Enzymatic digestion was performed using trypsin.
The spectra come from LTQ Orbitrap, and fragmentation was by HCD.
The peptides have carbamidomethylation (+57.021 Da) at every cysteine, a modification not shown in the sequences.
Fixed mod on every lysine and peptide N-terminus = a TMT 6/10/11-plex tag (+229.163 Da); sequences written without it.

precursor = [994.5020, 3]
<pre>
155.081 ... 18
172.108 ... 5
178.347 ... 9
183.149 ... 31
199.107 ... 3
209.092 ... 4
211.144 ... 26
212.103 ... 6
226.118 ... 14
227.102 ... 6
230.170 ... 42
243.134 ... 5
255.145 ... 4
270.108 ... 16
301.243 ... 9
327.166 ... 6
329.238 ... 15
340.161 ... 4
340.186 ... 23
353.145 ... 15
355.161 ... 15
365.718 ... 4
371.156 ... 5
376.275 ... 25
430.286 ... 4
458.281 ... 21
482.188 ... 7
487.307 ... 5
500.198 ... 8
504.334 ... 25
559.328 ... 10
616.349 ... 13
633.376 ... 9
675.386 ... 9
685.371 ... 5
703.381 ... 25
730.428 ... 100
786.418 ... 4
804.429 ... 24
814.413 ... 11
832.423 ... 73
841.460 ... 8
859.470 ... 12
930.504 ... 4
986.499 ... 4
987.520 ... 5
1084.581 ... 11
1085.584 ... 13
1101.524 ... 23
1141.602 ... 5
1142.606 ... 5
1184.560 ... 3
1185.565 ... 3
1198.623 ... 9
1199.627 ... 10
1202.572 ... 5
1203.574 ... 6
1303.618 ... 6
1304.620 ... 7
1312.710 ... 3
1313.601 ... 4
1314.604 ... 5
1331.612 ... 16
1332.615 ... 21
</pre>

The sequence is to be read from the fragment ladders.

Precursor at m/z 994.5020 and 3+, hence neutral mass 2980.484 Da.

y ladder, starting at 19.018 for water plus a proton, read from the C-terminus:
y1 376.275: +357.257 = K(+229.16)
y2 504.334: +128.059 = Q
y3 633.376: +129.042 = E
y4 730.428: +97.052 = P
y5 859.470: +129.042 = E
y6 930.504: +71.034 = A
y8 1084.581: +154.077 = possibly G + P (order not shown)
y9 1141.602: +57.021 = G
y10 1198.623: +57.021 = G
Delta (MH+ - last y): 1782.87 = a gap, not read here

The b ladder begins at 1.007 (a proton) and is read from the N-terminus:
b1 329.238: +328.231 = V with the terminal +229.16
b2 458.281: +129.043 = E
b3 559.328: +101.047 = T
b4 616.349: +57.021 = G
b5 703.381: +87.032 = S
b6 832.423: +129.042 = E
b8 986.499: +154.076 = possibly G + P (order not shown)
b9 1101.524: +115.025 = D
b10 1202.572: +101.048 = T
b11 1331.612: +129.040 = E

Joining the ladders at b 1331.612 and y 1198.623: 452.26 = a gap, not read here

These steps get as far as VETGSE[154.076 Da]DTE[452.26 Da]GG[154.077 Da]AEPEQK, leaving the gaps open.

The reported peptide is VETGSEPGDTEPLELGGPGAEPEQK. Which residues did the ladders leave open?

The gap of 154.076 is PG, calculated 154.074.
The gap of 452.26 is PLEL, calculated 452.263.
The gap of 154.077 is PG, calculated 154.074.
Total: 2980.492 Da calculated, 2980.484 Da from the precursor.

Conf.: very strong, 99%
Peak labels:
y1: 376.275
y2: 504.334
y3: 633.376
y4: 730.428
y4 2+: 365.718
y5: 859.470
y6: 930.504
y8: 1084.581
y9: 1141.602
y10: 1198.623
b1: 329.238
b2: 458.281
b3: 559.328
b4: 616.349
b5: 703.381
b6: 832.423
b8: 986.499
b9: 1101.524
b10: 1202.572
b11: 1331.612
y2-NH3: 487.307
y5-H2O: 841.460
y22-NH3 2+: 1203.574
b5-H2O: 685.371
b6-H2O: 814.413
b10-H2O: 1184.560
b11-H2O: 1313.601
a1: 301.243
a2: 430.286
a5: 675.386
a6: 804.429
a11: 1303.618
int(PG): 155.081
int(PL-CO): 183.149
int(EP-CO): 199.107
int(EP-H2O): 209.092
int(PL): 211.144
int(GGP): 212.103
int(PGA): 226.118
int(EP): 227.102
int(LE): 243.134
int(PGD): 270.108
int(EPL): 340.186
int(PEQ): 355.161
int(GSEP): 371.156
int(PGDTE): 500.198
whole tag: 230.170
y8 isotope: 1085.584
y9 isotope: 1142.606
b10-H2O isotope: 1185.565
y10 isotope: 1199.627
a11 isotope: 1304.620
b11-H2O isotope: 1314.604
b11 isotope: 1332.615